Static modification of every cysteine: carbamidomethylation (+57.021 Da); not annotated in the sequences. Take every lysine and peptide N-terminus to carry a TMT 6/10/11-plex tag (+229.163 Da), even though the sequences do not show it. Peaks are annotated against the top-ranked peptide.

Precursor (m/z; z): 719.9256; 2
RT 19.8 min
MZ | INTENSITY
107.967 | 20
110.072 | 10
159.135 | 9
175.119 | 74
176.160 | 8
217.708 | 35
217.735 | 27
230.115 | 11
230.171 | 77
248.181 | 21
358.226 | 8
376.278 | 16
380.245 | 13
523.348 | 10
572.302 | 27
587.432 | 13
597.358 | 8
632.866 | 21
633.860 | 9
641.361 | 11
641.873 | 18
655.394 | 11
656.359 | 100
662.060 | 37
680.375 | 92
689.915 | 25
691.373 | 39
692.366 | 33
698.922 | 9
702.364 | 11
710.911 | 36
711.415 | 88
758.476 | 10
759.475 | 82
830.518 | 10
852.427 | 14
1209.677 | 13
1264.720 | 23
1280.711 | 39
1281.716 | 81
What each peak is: y6 (680.38); precursor-17(2+) (711.42); b3 (759.48); intact tag (230.17); y1 (175.12); precursor-18(2+) (710.91); b8 (1264.72); b8(2+) (632.87); y8 (852.43); b1 (587.43); b4 (830.52); b7(2+) (597.36)
Top hit: KGDAISYAR (prob. 0.95)
Elemental formula: C58[13C]8H109N15[15N]2O18
Monoisotopic mass: 1437.8346 Da
Cleavages seen: 5 of 8
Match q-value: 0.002
Neutral mass: 1437.837 Da

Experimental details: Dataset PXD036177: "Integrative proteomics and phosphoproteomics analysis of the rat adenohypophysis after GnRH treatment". Source organism: Rattus norvegicus. Proteolytic enzyme: trypsin. These are HCD spectra acquired on Q Exactive HF.